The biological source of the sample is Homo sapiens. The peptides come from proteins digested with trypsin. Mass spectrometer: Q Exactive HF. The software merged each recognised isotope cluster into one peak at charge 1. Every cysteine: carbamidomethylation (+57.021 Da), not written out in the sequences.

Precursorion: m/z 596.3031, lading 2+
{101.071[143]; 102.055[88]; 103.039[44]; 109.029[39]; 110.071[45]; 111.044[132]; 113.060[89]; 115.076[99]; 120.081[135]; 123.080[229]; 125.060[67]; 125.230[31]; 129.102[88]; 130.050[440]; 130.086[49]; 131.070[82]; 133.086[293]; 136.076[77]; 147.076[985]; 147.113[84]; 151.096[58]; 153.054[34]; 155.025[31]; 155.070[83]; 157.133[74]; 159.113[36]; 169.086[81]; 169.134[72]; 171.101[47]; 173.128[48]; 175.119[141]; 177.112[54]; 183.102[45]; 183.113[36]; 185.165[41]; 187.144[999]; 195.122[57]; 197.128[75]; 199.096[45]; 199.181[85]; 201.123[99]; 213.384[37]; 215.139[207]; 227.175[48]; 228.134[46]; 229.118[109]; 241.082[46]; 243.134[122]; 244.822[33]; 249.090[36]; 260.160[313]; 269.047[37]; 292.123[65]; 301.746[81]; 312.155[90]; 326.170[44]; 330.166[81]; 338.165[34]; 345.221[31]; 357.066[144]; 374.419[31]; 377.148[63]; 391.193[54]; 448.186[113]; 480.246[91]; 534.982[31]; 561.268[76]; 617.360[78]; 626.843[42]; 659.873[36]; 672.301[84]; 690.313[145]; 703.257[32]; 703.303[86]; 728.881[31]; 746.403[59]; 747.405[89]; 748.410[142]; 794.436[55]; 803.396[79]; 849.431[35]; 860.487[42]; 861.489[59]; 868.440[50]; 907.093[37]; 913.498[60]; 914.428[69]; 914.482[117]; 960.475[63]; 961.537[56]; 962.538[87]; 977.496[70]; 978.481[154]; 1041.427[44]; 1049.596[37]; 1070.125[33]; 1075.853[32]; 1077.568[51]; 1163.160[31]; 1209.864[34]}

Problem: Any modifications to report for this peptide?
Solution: Yes, it has oxidation on M2.

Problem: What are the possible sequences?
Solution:
1) TM(ox)QALEIELQ - good

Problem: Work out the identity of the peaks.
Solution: 147.076 y1, 130.050 y1-NH3, 260.160 y2, 690.313 b6, 101.071 imm. Q, 243.134 y2-NH3, 448.186 b4, 102.055 imm. E, 672.301 b6-H2O, 803.396 b7, 561.268 b5, 914.428 b8-H2O, 377.148 b3, 868.440 b8-CH4SO, 249.090 b2

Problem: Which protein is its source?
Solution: Keratin, type I cytoskeletal 17 (KRT17, Q04695), residues 306 to 315.

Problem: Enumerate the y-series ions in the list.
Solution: y1 and y2.